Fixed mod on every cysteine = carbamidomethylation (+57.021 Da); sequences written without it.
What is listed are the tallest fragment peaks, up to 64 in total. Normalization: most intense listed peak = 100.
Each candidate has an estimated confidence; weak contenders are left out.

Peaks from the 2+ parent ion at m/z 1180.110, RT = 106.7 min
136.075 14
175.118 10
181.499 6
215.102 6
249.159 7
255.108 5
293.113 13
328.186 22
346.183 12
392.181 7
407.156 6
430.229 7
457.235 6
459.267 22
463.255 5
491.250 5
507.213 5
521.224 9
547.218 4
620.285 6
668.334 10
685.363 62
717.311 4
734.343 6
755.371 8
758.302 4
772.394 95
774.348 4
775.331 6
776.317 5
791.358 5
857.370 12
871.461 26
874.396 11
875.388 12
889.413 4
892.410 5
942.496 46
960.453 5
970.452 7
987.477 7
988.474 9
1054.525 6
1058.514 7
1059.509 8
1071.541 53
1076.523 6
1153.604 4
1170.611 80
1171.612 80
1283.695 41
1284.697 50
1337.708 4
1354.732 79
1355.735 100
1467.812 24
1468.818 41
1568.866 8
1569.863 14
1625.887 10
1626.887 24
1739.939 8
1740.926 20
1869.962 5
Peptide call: VDLYENGTIAIVEAVSPELGNR (prob. 0.99)
Modified residues: none | Formula: C103H167N27O36 | Calculated monoisotopic mass: 2358.2067 Da | Matched intensity: 87% | Neutral mass: 2358.205 Da | Residues the ladder does not order: V1-D2, P17-E18, G20-N21
Annotated peaks:
mz,ion
175.118,y1
346.183,y3
459.267,y4
685.363,y6
772.394,y7
871.461,y8
942.496,y9
1071.541,y10
1170.611,y11
1283.695,y12
1354.732,y13
1467.812,y14
1568.866,y15
1625.887,y16
1739.939,y17
215.102,b2
328.186,b3
491.250,b4
620.285,b5
734.343,b6
791.358,b7
892.410,b8
1076.523,b10
668.334,y6-NH3
755.371,y7-NH3
1054.525,y10-NH3
1337.708,y13-NH3
717.311,b6-NH3
874.396,b8-H2O
987.477,b9-H2O
1058.514,b10-H2O
463.255,a4
293.113,internal-YE
392.181,internal-DLY
407.156,internal-YEN
521.224,internal-DLYE
136.075,Y immonium
988.474,b9-H2O M+1
1059.509,b10-H2O M+1
1171.612,y11 M+1
1284.697,y12 M+1
1355.735,y13 M+1
1468.818,y14 M+1
1569.863,y15 M+1

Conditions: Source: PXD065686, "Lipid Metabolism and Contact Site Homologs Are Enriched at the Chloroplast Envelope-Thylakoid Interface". Source species: Lathyrus oleraceus. Sample details: material: chloroplast membrane fraction; extract: sucrose gradient membrane fraction, in-gel tryptic digest. The proteins had been digested by trypsin. The instrument in this experiment was Orbitrap Eclipse.